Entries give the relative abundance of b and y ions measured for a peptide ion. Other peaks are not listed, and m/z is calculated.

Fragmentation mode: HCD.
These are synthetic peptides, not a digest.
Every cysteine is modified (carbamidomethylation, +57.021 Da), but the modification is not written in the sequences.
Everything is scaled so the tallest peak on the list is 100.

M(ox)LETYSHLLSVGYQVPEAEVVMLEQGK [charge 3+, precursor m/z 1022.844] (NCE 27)
204.134	8 [y2]
261.127	7 [b2]
332.193	4 [y3]
390.169	4 [b3]
461.235	9 [y4]
552.773	3 [b9++]
574.320	8 [y5]
596.289	4 [b10++]
665.340	46 [y12++]
674.334	31 [b12++]
705.360	13 [y6]
714.874	4 [y13++]
804.428	12 [y7]
819.895	7 [b14++]
860.435	5 [y15++]
869.429	17 [b15++]
878.371	3 [b7]
903.497	6 [y8]
991.455	7 [b8]
1032.539	6 [y9]
1103.577	11 [y10]
1104.539	23 [b9]
1191.571	7 [b10]
1232.619	8 [y11]
1290.640	12 [b11]
1329.672	100 [y12]
1347.661	34 [b12]
1428.740	12 [y13]
1510.725	11 [b13]
1638.783	9 [b14]
1737.852	18 [b15]

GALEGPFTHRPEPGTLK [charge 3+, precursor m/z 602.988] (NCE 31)
129.066	9 [b2]
147.113	9 [y1]
242.150	15 [b3]
260.197	5 [y2]
449.261	3 [y8++]
515.319	13 [y5]
517.791	6 [y9++]
568.315	4 [y10++]
641.849	5 [y11++]
690.375	24 [y12++]
718.886	100 [y13++]
741.414	4 [y7]
783.407	60 [y14++]
839.949	18 [y15++]
897.515	4 [y8]
1034.574	6 [y9]
1135.622	4 [y10]

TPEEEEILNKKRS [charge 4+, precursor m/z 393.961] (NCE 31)
106.050	8 [y1]
199.108	22 [b2]
259.674	4 [y4++]
262.151	6 [y2]
286.855	3 [y7+++]
316.696	30 [y5++]
328.150	18 [b3]
373.238	100 [y6++]
390.246	18 [y3]
429.780	56 [y7++]
457.193	21 [b4]
491.263	7 [y12+++]
494.301	19 [y8++]
518.341	17 [y4]
558.822	3 [y9++]
586.235	16 [b5]
623.344	2 [y10++]
632.384	32 [y5]
687.865	3 [y11++]
715.278	6 [b6]
745.468	12 [y6]